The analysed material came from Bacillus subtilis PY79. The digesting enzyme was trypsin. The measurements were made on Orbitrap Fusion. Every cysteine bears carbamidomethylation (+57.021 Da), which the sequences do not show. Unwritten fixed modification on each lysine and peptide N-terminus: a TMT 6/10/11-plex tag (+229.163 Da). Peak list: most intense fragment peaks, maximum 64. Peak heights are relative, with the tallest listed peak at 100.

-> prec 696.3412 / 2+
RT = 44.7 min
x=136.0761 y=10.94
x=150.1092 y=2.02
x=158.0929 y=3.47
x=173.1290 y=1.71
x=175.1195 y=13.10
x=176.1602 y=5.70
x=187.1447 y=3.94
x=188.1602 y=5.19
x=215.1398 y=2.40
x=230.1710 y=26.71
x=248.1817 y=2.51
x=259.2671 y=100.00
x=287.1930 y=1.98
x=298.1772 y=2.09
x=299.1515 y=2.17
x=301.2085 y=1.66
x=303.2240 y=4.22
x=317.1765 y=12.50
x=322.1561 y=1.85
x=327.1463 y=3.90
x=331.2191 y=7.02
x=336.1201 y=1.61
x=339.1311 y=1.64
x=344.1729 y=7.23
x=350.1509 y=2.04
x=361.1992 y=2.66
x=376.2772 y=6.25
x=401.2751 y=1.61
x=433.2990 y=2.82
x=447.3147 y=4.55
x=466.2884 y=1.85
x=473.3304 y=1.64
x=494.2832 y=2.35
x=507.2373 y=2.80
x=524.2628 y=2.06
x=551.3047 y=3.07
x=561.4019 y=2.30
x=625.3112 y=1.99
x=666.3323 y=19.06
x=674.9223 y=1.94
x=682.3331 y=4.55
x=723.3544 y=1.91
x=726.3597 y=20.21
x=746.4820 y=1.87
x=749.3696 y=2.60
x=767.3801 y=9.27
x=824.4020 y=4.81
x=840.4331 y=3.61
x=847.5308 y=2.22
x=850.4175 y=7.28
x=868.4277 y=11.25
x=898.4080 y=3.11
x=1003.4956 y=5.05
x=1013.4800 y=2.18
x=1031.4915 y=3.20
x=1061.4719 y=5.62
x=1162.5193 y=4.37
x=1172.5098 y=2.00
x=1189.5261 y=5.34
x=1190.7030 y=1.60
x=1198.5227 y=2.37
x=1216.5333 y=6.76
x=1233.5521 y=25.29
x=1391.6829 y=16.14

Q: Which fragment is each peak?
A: 136.0761 Imm-Y; 158.0929 y1-NH3; 175.1195 y1; 230.1710 whole tag; 303.2240 a1; 331.2191 b1; 336.1201 int YGN(deam); 344.1729 y2-NH3; 361.1992 y2; 466.2884 a2; 494.2832 b2; 507.2373 y3-NH3; 524.2628 y3; 551.3047 b3; 625.3112 y4; 666.3323 b4; 726.3597 y5; 749.3696 b5-H2O; 767.3801 b5; 840.4331 a6; 850.4175 b6-H2O; 868.4277 b6; 898.4080 y7; 1003.4956 a7; 1013.4800 b7-H2O; 1031.4915 b7; 1061.4719 y8; 1391.6829 p

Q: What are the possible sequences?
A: TYGN(deam)TTYWR
Chance of being right: 99%

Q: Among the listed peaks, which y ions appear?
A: y1, y2, y3, y4, y5, y7 and y8.